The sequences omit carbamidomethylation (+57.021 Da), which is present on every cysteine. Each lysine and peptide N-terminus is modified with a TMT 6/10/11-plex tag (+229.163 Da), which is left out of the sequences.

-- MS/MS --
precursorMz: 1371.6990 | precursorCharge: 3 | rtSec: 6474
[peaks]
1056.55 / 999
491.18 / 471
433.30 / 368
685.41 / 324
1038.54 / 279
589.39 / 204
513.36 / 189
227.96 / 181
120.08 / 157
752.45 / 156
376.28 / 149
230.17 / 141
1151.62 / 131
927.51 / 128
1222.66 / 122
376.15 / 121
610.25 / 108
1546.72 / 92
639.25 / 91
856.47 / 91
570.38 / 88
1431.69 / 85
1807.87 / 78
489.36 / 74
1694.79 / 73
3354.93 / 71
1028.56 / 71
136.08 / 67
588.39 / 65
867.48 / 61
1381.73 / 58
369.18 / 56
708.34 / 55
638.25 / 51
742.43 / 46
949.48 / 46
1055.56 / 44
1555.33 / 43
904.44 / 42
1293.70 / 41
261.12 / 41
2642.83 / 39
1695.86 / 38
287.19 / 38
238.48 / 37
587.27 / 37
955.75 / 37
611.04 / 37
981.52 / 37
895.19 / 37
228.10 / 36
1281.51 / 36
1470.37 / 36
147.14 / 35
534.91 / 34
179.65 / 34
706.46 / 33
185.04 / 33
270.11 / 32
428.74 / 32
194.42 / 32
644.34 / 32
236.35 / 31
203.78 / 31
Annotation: 376.28 y1, 433.30 y2, 589.39 y4, 752.45 y5, 867.48 y6, 981.52 y7, 1038.54 y8, 1151.62 y9, 1222.66 y10, 1293.70 y11, 287.19 b1, 513.36 b3, 570.38 b4, 685.41 b5, 742.43 b6, 856.47 b7, 927.51 b8, 1056.55 b9, 1431.69 b12, 1546.72 b13, 1028.56 a9, 261.12 int. PY, 376.15 int. PYD, 491.18 int. PYDD, 638.25 int. PYDDF, 120.08 imm(F), 136.08 imm(Y), 230.17 whole tag
Assignment: GLLGN[Deamidated]GNAEPYDDFLLIDGTLAENSAALGNDYGVGK (0.99)
Modifications: deamidation on N5; Calculated monoisotopic mass: 4112.0632 Da; Error: +2.9 ppm; Explained intensity: 72%; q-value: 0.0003; Protein: Apolipophorins (apolpp, Q9V496); Residues: 2913-2948; Neutral mass: 4112.075 Da; Order not shown by the fragments: P10-D12, F14-S25, G33-V34

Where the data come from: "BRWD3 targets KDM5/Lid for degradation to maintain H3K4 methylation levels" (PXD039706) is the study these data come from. In terms of species, the sample is from Drosophila melanogaster. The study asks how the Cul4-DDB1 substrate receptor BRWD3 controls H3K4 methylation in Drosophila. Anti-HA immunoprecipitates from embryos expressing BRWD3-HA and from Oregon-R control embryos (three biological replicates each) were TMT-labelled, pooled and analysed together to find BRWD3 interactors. The sample: material: embryos; time: 18-24 h after egg laying; extract: anti-HA immunoprecipitation; mixed conditions: BRWD3-HA IP and Oregon-R control IP, 3 replicates each. Protease: trypsin. Fragment spectra were generated by HCD and measured on Orbitrap Fusion.